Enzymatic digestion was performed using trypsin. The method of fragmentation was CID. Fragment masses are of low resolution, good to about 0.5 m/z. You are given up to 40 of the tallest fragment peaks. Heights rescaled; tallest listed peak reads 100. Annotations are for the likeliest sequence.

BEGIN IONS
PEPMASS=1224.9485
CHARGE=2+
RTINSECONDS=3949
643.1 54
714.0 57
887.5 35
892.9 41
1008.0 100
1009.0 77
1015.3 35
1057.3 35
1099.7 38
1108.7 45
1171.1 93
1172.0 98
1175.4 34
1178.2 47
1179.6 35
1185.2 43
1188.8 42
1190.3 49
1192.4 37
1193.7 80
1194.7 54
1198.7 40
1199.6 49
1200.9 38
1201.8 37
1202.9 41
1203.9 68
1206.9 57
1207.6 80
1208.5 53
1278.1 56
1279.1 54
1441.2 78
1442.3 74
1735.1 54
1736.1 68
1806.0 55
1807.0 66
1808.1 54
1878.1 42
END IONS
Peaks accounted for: y10 (1008.0), y11 (1171.1), b13 (1441.2), y10 iso1 (1009.0), b13 iso1 (1442.3), y16 iso1 (1736.1), b7 (714.0), b12 (1278.1), b6 (643.1), b12 iso1 (1279.1), y16 (1735.1), y9 (892.9)
Best hit: VEDDLAAGNDDYYDGDDGGDDGW
Posterior probability: 0.90
Other candidates: n/a
Mods: none
Matched intensity: 37%
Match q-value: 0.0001
Neutral mass: 2447.882 Da